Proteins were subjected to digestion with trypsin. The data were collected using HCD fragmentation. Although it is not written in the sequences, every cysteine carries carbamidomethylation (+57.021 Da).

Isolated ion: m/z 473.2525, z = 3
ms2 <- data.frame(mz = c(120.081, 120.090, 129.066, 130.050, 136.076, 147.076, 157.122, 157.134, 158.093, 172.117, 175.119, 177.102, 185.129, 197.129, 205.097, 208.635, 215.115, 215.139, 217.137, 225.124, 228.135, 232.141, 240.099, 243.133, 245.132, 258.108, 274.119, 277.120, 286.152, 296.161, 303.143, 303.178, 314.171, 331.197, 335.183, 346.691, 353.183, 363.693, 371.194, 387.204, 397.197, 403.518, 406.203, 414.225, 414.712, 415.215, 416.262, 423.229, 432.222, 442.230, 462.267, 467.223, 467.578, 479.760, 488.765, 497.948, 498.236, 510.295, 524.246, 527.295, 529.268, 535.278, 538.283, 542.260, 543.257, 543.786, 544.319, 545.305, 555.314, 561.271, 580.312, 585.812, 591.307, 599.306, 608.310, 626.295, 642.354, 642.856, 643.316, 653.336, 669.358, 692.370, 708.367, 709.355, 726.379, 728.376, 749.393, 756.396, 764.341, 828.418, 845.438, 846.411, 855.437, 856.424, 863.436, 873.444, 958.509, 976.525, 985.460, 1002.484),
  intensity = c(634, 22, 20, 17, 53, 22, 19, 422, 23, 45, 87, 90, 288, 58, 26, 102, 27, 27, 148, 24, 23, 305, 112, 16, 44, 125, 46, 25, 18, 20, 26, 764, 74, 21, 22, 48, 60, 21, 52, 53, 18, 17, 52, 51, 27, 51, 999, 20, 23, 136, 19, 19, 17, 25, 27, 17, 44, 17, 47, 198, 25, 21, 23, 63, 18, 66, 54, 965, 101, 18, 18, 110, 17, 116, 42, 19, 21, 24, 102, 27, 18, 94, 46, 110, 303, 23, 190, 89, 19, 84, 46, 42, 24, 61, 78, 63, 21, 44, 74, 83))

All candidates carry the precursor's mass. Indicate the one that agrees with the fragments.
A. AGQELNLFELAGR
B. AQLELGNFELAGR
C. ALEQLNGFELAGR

Result: C, ALEQLNGFELAGR. b and y ion matches: 12 for A, 17 for B and 21 for C.

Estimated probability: 99%
Interpreted peaks:
| m/z | ion |
|---|---|
| 416.262 | y4 |
| 545.305 | y5 |
| 303.178 | y3 |
| 120.081 | F immonium |
| 157.134 | a2 |
| 232.141 | y2 |
| 726.379 | b7 |
| 185.129 | b2 |
| 527.295 | y5-H2O |
| 749.393 | y7 |
| 442.230 | b4 |
| 258.108 | int. EQ |
| 240.099 | int. EQ-H2O |
| 709.355 | b7-NH3 |
| 208.635 | y4 2+ |
| 555.314 | b5 |
| 692.370 | y6 |
| 177.102 | int. GF-CO |
| 175.119 | y1 |
| 1002.484 | b9 |
| 863.436 | y8 |
| 985.460 | b9-NH3 |
| 314.171 | b3 |
| 543.786 | y10-H2O 2+ |
| 873.444 | b8 |
| 856.424 | b8-NH3 |
| 353.183 | int. LEQ-H2O |
| 371.194 | int. LEQ |
| 346.691 | y6 2+ |
| 708.367 | b7-H2O |
| 976.525 | y9 |
| 846.411 | y8-NH3 |
| 608.310 | y11-H2O 2+ |
| 488.765 | y9 2+ |
| 215.115 | y2-NH3 |
| 215.139 | int. LE-CO |
| 205.097 | int. GF |
| 479.760 | y9-H2O 2+ |
| 277.120 | int. FE |
| 855.437 | b8-H2O |
| 225.124 | int. LE-H2O |
| 432.222 | y8 2+ |
| 158.093 | y1-NH3 |
| 228.135 | int. LN |
| 538.283 | b5-NH3 |
| 958.509 | y9-H2O |
| 129.066 | int. AG |
| 296.161 | b3-H2O |
| 286.152 | y3-NH3 |
| 669.358 | b6 |
| 467.578 | precursor-NH3 3+ |
| 243.133 | int. LE |